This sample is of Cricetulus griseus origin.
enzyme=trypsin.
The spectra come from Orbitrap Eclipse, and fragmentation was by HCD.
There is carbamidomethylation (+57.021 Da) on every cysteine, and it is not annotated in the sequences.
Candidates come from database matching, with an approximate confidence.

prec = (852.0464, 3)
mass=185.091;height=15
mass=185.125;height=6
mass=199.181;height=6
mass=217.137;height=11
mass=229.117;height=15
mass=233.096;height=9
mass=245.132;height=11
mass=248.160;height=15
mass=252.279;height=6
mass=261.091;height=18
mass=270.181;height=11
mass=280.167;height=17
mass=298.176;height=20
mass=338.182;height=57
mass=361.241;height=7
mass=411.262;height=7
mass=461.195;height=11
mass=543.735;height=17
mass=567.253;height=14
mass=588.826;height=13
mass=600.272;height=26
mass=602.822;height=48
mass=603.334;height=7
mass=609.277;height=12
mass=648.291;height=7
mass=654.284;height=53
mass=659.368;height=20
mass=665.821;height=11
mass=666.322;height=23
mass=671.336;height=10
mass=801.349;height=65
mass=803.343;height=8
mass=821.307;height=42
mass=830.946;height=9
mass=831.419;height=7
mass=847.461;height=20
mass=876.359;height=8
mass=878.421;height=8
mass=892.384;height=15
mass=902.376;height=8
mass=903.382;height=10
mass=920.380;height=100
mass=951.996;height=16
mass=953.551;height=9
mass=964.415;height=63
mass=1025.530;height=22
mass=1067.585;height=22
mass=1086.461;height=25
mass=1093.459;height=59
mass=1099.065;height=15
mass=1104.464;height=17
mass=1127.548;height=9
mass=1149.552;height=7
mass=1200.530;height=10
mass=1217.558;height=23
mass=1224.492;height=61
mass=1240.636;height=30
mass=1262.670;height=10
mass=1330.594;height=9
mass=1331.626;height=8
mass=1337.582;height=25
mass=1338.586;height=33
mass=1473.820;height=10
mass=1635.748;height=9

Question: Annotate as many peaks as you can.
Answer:
185.09 int. PS
217.14 int. LM-CO
229.12 int. EV
233.10 int. ME-CO
245.13 int. LM
261.09 int. ME
280.17 int. PSI-H2O
298.18 int. PSI
338.18 y2
411.26 int. PSIL
567.25 y4
654.28 y5
801.35 y6
821.31 b7
892.38 a8
902.38 b8-H2O
920.38 b8
964.42 y7
1086.46 b10-H2O
1093.46 y8
1104.46 b10
1217.56 b11
1224.49 y9
1337.58 y10
1338.59 y10 isotope

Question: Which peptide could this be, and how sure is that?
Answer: CPTDFAEVPSILMEYFSNDYR [0.99]

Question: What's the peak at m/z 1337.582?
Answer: m/z 1337.582: y10, the last 10 residues (LMEYFSNDYR), charge 1+.

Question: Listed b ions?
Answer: b7, b8, b10 and b11.

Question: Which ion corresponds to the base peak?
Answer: Ion b8 is the peak at m/z 920.380: the first 8 residues (CPTDFAEV), charge 1+.

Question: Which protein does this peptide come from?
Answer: Mitochondrial intermediate peptidase (Mipep, G3H8R2), residues 523 to 543.